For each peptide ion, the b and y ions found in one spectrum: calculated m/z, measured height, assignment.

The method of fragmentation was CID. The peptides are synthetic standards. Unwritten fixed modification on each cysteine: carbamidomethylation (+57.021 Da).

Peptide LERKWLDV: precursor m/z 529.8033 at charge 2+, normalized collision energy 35
233.113=8 <y2>
243.134=6 <b2>
346.197=2 <y3>
357.208=6 <b5 2+>
399.235=9 <b3>
408.740=24 <y6 2+>
413.750=38 <b6 2+>
471.264=100 <b7 2+>
473.261=5 <y7 2+>
660.372=2 <y5>
713.409=15 <b5>
816.473=4 <y6>
826.493=20 <b6>
941.520=2 <b7>

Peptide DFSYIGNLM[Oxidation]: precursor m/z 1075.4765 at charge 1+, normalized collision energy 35
393.180=3 <y3>
450.202=22 <y4>
513.198=3 <b4>
563.286=26 <y5>
626.282=9 <b5>
683.304=6 <b6>
726.349=18 <y6>
797.346=14 <b7>
813.381=17 <y7>
910.430=100 <b8>

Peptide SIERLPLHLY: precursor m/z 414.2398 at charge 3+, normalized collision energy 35
201.123=6 <b2>
300.179=2 <b5 2+>
321.684=5 <y5 2+>
405.248=1 <b7 2+>
456.277=2 <y7 2+>
473.777=2 <b8 2+>
486.267=1 <b4>
520.798=100 <y8 2+>
530.319=2 <b9 2+>
577.340=2 <y9 2+>
599.351=2 <b5>
642.361=5 <y5>

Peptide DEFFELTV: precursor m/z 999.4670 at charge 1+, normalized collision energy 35
392.145=4 <b3>
461.261=1 <y4>
539.214=3 <b4>
608.329=2 <y5>
668.256=17 <b5>
755.397=4 <y6>
781.340=74 <b6>
882.388=100 <b7>

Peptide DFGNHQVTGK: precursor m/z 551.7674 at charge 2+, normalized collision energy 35
204.134=5 <y2>
263.103=3 <b2>
305.182=12 <y3>
320.124=2 <b3>
335.188=3 <y6 2+>
392.209=2 <y7 2+>
404.250=6 <y4>
420.720=23 <y8 2+>
434.167=2 <b4>
494.254=100 <y9 2+>
532.309=8 <y5>
571.226=5 <b5>
669.368=12 <y6>
699.284=6 <b6>
783.411=3 <y7>
798.353=16 <b7>
840.432=16 <y8>
899.401=7 <b8>
956.422=4 <b9>

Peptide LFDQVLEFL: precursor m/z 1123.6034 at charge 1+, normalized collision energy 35
376.187=1 <b3>
504.245=3 <b4>
521.297=3 <y4>
603.314=9 <b5>
620.365=10 <y5>
716.398=10 <b6>
748.424=2 <y6>
845.440=43 <b7>
863.451=5 <y7>
992.509=100 <b8>
1010.519=5 <y8>

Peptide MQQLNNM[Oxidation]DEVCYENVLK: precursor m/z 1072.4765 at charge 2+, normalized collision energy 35
359.265=4 <y3>
388.165=12 <b3>
473.308=18 <y4>
501.249=8 <b4>
602.351=18 <y5>
615.292=7 <b5>
729.335=6 <b6>
765.414=31 <y6>
822.356=4 <y13 2+>
876.370=6 <b7>
878.898=5 <y14 2+>
925.445=100 <y7>
942.927=74 <y15 2+>
991.397=10 <b8>
1006.956=3 <y16 2+>
1024.513=35 <y8>
1120.440=7 <b9>
1153.556=19 <y9>
1219.508=22 <b10>
1268.583=30 <y10>
1379.539=9 <b11>
1415.618=19 <y11>
1529.661=25 <y12>
1542.602=6 <b12>
1643.704=32 <y13>
1671.645=6 <b13>
1756.788=16 <y14>
1785.688=2 <b14>
1884.847=8 <y15>
1997.840=2 <b16>

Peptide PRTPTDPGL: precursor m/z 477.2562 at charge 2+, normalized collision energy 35
254.161=3 <b2>
286.176=78 <y3>
355.209=3 <b3>
383.198=2 <b7 2+>
401.203=4 <y4>
411.709=22 <b8 2+>
553.309=4 <b5>
599.304=3 <y6>
668.336=100 <b6>
700.351=4 <y7>
822.410=4 <b8>